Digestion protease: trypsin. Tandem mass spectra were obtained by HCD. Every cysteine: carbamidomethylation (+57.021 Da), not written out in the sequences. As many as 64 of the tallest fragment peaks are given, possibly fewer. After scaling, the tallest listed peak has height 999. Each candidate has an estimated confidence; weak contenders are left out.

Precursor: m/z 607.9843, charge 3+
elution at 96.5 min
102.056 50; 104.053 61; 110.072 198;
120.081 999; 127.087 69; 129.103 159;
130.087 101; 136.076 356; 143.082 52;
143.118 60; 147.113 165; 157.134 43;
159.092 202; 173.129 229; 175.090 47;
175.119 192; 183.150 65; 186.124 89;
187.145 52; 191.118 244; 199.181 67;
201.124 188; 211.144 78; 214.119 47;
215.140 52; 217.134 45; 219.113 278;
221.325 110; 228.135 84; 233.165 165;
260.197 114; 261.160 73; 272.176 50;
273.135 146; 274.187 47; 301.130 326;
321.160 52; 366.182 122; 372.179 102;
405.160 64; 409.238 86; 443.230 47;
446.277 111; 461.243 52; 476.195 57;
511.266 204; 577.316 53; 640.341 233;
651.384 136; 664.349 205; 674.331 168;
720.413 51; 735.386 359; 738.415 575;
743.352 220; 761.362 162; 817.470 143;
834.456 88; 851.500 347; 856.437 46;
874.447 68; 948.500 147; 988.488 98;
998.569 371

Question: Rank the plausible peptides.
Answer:
  HYPLYSLNVASMWLK, 99%

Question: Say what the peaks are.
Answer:
imm. M 104.053
imm. H 110.072
y1-18 129.103
y1-17 130.087
imm. Y 136.076
y1 147.113
imm. W 159.092
y2 260.197
a2 273.135
b2 301.130
b6-18^2 372.179
int. SMW 405.160
y3 446.277
int. PLYS 461.243
int. ASMW 476.195
b4 511.266
y4 577.316
y5 664.349
b5 674.331
y6 735.386
b6-18 743.352
b6 761.362
y7 834.456
b7-18 856.437
b7 874.447
y8 948.500
b8 988.488

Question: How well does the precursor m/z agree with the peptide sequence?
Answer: By calculation the m/z is 607.9834, which means an error of +1.5 ppm.

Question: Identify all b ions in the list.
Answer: b2, b4, b5, b6, b7 and b8.